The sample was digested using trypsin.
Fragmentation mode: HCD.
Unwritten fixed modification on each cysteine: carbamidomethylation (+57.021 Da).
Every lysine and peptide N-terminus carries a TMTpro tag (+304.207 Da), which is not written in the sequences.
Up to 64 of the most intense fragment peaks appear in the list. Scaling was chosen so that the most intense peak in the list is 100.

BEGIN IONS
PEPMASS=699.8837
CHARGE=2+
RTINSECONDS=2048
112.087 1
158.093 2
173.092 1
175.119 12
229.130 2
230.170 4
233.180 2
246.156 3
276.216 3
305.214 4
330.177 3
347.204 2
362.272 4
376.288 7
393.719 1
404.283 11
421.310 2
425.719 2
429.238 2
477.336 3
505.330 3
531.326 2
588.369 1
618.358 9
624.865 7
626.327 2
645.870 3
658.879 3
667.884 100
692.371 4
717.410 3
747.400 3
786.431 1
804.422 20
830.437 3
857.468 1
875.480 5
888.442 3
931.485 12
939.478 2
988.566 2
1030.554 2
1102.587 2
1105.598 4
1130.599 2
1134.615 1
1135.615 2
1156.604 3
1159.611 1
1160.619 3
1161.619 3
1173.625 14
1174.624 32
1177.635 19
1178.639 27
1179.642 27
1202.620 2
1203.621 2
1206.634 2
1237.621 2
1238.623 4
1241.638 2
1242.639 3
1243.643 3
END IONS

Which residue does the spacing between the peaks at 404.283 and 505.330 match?
The gap amounts to 101.047; the matching residue is threonine (T) at residue mass 101.048.

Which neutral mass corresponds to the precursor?
1397.753 Da, which is the difference m/z − 1.00728 multiplied by 2.

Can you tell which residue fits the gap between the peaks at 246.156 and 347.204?
The separation is 101.048, consistent with threonine (T) at residue mass 101.048.

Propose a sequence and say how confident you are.
VTM(ox)ESALTAR
Estimated probability: 99%
Lower-ranked matches: -

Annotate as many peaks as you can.
Imm-R-17 = 112.087; y1-17 = 158.093; y1 = 175.119; y2-17 = 229.130; y2 = 246.156; whole tag = 305.214; y3-17 = 330.177; y3 = 347.204; a1 = 376.288; b1 = 404.283; a2 = 477.336; b2 = 505.330; y5 = 531.326; b3-64 = 588.369; y6 = 618.358; p-64^2+ = 667.884; b4-64 = 717.410; y7 = 747.400; y8-64 = 830.437; b6-64 = 875.480; y9-64 = 931.485; b6 = 939.478; b7-64 = 988.566; b9-18 = 1206.634

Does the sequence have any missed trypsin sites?
None were missed.